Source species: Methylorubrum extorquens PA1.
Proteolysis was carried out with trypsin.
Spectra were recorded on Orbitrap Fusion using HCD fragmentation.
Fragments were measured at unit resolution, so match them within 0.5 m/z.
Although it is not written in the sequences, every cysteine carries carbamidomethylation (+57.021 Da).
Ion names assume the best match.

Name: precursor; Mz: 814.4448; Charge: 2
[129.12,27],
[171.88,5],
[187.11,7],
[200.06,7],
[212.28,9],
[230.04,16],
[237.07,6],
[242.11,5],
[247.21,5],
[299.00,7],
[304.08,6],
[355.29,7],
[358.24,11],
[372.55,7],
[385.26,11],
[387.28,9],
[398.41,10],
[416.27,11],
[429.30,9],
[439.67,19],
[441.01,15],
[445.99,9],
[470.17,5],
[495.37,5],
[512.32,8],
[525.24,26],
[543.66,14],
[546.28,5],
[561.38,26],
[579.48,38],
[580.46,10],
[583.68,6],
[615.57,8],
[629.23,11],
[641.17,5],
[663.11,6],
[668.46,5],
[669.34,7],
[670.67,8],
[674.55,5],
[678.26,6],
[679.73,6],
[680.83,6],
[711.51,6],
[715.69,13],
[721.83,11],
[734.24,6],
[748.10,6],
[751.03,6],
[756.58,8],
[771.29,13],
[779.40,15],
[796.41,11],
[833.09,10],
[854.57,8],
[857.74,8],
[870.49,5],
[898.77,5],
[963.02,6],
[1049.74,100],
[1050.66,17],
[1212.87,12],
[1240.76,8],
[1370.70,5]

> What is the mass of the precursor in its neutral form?
That works out to 1626.875 Da: (m/z − 1.00728) × 2.

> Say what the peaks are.
385.26 = y3 | 669.34 = y6 | 1049.74 = y10 | 1212.87 = y11 | 721.83 = y13 2+ | 187.11 = b2 | 416.27 = b4 | 579.48 = b5 | 387.28 = b7 2+ | 398.41 = b4-H2O | 561.38 = b5-H2O | 854.57 = b8-H2O | 580.46 = b5 13C | 1050.66 = y10 13C

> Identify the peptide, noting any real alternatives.
GETKYPPVSGINPLR
Probability correct: 0.99
Competing matches: n/a

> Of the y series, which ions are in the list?
y3, y6, y10, y11 and y13.

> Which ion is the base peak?
m/z 1049.74 is due to y10, that is, the last 10 residues (PPVSGINPLR), charge 1+.